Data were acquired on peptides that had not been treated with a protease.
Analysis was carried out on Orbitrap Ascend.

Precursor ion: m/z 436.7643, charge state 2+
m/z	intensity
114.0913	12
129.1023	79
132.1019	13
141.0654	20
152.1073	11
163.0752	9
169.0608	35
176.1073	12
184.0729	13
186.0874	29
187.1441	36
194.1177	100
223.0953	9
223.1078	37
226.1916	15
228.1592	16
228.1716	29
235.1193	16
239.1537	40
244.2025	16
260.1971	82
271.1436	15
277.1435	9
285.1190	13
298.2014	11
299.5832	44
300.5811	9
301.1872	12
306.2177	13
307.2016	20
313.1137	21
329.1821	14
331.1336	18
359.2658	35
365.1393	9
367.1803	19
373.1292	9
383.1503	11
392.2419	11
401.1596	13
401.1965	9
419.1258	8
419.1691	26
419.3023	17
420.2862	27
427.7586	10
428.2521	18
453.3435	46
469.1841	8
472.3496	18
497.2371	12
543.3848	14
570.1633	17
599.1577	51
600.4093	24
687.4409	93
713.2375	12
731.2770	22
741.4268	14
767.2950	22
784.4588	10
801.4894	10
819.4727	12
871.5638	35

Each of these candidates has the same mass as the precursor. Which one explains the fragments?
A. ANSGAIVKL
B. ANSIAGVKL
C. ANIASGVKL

A - ANSGAIVKL.

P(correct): 0.99
Identified fragments: 114.0913 y1-H2O, 132.1019 y1, 169.0608 b2-NH3, 186.0874 b2, 260.1971 y2, 313.1137 b4-NH3, 329.1821 internal-SGAI, 359.2658 y3, 392.2419 y8-H2O++, 427.7586 parent-H2O++, 428.2521 parent-NH3++, 472.3496 y4, 497.2371 b6-NH3, 543.3848 y5, 600.4093 y6, 687.4409 y7, 741.4268 b8, 784.4588 y8-NH3, 801.4894 y8